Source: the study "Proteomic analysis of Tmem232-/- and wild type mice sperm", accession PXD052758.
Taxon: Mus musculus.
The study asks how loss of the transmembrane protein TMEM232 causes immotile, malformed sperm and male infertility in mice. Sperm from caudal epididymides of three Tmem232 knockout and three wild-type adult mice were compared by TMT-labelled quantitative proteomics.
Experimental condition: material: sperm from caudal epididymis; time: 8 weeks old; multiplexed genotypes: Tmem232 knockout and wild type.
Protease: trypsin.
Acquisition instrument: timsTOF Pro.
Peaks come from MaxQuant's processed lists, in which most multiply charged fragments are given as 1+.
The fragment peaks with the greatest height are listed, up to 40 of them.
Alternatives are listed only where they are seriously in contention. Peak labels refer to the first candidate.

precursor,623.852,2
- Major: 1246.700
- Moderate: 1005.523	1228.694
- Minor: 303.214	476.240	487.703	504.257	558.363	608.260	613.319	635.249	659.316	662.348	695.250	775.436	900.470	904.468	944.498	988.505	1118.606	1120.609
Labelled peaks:
mz,ion
303.214,y2 +KR
662.348,y5 +ETE
775.436,y6 +L
904.468,y7 +E
1005.523,y8 +T
1118.606,y9 +I
944.498,b8
988.505,y8-NH3
1246.700,p
Interpretation: KITELETEKR (0.99)
Mods: none
Elemental formula: C53H95N15O19
Theoretical neutral mass: 1245.6929 Da
Intensity explained: 74%
Bond coverage: 6 of 9
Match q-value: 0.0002
Organism: Mus musculus
Precursor neutral mass: 1245.689 Da